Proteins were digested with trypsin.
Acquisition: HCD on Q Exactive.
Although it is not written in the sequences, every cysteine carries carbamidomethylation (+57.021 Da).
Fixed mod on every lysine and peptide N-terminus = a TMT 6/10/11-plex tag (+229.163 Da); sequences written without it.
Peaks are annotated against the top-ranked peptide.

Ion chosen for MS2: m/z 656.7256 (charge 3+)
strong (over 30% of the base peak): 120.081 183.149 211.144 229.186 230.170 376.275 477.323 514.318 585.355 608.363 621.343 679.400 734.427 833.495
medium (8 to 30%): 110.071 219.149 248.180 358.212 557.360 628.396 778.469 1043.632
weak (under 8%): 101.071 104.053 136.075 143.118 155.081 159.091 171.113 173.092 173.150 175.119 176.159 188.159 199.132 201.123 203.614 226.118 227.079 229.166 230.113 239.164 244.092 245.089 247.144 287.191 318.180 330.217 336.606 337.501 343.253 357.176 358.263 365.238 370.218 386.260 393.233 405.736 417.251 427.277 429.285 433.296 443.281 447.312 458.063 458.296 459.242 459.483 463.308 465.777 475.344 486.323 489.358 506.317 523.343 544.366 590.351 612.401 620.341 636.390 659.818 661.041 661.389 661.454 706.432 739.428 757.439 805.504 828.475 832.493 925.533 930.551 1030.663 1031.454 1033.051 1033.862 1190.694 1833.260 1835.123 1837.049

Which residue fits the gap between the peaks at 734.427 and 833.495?
A difference of 99.068 is observed; it matches valine (V), residue mass 99.068.

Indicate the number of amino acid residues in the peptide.
The peptide is 13 residues long.

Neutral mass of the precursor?
From (m/z − 1.00728) × 3 we get 1967.155 Da.

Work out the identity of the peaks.
imm M: 104.053
imm F: 120.081
imm Y: 136.075
int(VA-CO): 143.118
int(VA): 171.113
int(PL-CO): 183.149
int(PL): 211.144
int(FV-CO): 219.149
cleaved tag: 230.170
y2++: 239.164
int(FV): 247.144
int(FVA): 318.180
int(PLF): 358.212
y1-H2O+: 358.263
a1+: 365.238
y1+: 376.275
b1+: 393.233
y2+: 477.323
b2+: 506.317
y3-H2O+: 590.351
y3+: 608.363
b3+: 621.343
y4-H2O+: 661.389
y4+: 679.400
a4+: 706.432
b4+: 734.427
y5+: 778.469
a5+: 805.504
b5+: 833.495
y6+: 925.533
b6+: 930.551
b7+: 1043.632
b8+: 1190.694

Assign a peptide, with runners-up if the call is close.
YIDLVPLFVAMTK (high, 99%)

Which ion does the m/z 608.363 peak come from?
Ion: y3+. m/z: 608.363. Corresponds to the last 3 residues (MTK), charge 1+.

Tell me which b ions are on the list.
b1, b2, b3, b4, b5, b6, b7 and b8.

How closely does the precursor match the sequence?
The calculated m/z comes out at 656.7263, for an error of -1.1 ppm.

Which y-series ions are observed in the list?
y1, y2, y3, y4, y5 and y6.